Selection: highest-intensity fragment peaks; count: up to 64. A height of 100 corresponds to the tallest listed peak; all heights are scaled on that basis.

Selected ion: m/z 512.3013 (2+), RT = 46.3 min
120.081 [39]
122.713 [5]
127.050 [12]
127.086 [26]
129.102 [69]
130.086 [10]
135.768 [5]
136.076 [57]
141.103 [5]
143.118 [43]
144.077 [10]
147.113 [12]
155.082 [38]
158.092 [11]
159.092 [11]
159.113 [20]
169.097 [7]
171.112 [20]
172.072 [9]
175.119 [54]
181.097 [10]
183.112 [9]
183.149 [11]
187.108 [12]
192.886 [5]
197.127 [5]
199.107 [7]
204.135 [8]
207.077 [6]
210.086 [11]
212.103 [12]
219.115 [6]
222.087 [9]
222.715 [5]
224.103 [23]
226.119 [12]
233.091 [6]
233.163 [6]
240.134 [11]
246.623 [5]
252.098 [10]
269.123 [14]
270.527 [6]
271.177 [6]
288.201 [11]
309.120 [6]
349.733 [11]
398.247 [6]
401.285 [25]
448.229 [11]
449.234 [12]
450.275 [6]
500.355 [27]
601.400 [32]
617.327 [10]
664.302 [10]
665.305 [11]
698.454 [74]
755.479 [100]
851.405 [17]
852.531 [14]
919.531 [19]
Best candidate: NGPGPTVLLR - 99%
Modifications: none; Chemical formula: C45H78N14O13; Monoisotopic mass: 1022.5873 Da; Cleavages seen: 8 of 9; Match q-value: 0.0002; Order not shown by the fragments: N1-G2
Annotated peaks: 144.077 a2, 158.092 y1-NH3, 172.072 b2, 175.119 y1, 212.103 int GPG, 252.098 b3-NH3, 269.123 b3, 271.177 y2-NH3, 288.201 y2, 309.120 b4-NH3, 349.733 y6++, 401.285 y3, 500.355 y4, 601.400 y5, 698.454 y6, 755.479 y7, 852.531 y8

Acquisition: The protein sample was treated with trypsin for digestion. Spectra were acquired on Q Exactive HF.